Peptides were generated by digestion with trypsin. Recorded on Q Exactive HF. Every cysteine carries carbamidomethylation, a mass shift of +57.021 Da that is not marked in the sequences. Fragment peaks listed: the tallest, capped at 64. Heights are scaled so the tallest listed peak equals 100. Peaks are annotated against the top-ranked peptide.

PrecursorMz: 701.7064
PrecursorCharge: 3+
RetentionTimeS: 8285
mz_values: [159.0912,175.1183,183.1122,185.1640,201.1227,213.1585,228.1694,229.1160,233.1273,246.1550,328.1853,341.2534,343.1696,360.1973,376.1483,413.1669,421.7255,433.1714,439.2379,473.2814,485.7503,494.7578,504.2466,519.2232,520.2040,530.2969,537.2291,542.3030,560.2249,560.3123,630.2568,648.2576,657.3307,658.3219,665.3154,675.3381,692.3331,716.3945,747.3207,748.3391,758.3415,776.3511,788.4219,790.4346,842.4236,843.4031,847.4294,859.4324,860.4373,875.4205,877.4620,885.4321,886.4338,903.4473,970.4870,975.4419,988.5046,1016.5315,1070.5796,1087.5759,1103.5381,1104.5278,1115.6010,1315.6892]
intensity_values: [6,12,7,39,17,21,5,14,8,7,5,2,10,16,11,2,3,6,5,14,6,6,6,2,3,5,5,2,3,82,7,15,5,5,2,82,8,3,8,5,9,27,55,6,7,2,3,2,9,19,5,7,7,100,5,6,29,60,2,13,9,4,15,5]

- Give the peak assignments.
  y1 +R = 175.1183, y2 +A = 246.1550, y3 +N = 360.1973, y4 +I = 473.2814, y5 +S = 560.3123, y6 +D = 675.3381, y7 +L = 788.4219, y8 +D = 903.4473, y9 +L = 1016.5315, y10 +V = 1115.6010, b2 +IV = 213.1585, b3 +K = 341.2534, b6 +PYD = 716.3945, b9 +GSQ = 988.5046, b9^2 = 494.7578, b10 +V = 1087.5759, b12 +LD = 1315.6892, y3-NH3 = 343.1696, y5-H2O = 542.3030, y6-H2O = 657.3307, y8-H2O = 885.4321, b8-H2O^2 = 421.7255, b9-H2O = 970.4870, b9-H2O^2 = 485.7503, a2 = 185.1640, SI-H2O internal = 183.1122, SI internal = 201.1227, VK internal = 228.1694, LD internal = 229.1160, VLD internal = 328.1853, PYD internal = 376.1483, PYDG internal = 433.1714, KPYD internal = 504.2466, PYDGS internal = 520.2040, PYDGSQ internal = 648.2576, y8-H2O 13C = 886.4338

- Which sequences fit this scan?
  IVKPYDGSQVLDLDSINAR, 99%

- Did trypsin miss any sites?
  There are none.

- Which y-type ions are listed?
  y1, y2, y3, y4, y5, y6, y7, y8, y9 and y10.

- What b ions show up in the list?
  b2, b3, b6, b9, b10 and b12.